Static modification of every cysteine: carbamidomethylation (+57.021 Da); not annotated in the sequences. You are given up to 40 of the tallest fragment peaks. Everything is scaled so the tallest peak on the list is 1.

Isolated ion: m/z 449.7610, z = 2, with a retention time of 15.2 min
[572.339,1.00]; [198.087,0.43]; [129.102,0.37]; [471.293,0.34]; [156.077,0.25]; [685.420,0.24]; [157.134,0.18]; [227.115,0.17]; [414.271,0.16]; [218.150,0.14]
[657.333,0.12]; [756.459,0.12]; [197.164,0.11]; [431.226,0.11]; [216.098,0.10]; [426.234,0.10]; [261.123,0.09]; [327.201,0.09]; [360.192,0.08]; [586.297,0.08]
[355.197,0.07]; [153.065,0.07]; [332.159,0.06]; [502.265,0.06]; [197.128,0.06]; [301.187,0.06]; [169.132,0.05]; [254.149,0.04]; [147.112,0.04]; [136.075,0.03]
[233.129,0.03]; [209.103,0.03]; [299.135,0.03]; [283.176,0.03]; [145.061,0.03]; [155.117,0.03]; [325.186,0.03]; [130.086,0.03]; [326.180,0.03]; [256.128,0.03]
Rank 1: KIAPYVAH
ID confidence: very likely, 85%
Other possibilities: none found
Molecular formula: C43H67N11O10; Theoretical neutral mass: 897.5072 Da; Mass error: +0.2 ppm; Share of listed intensity explained: 15%; Bond coverage: 5 of 7; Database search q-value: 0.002; Protein match: Pyruvate carboxylase, mitochondrial (PC, P11498); Species: Homo sapiens; Observed mass: 897.507 Da; Termini: one end was not made by the enzyme; Order not shown by the fragments: K1-I2, P4-Y5
Peak labels:
Imm-Y 136.075
y1 156.077
b4-NH3²⁺ 197.128
y2-H2O 209.103
y2 227.115
y3 326.180
y5 586.297
y6 657.333

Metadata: Source species: Homo sapiens. The sample: strain: Flp-In 293 T-REx; material: cells; genotype: BirA*-GR3KR SUMOylation-deficient glucocorticoid receptor (K277,293,703R), tetracycline-inducible; treatment: vehicle (ethanol); time: 6 h; extract: Strep-Tactin biotin pull-down. Protease: trypsin. Instrument: LTQ Orbitrap Elite (fragmentation by HCD).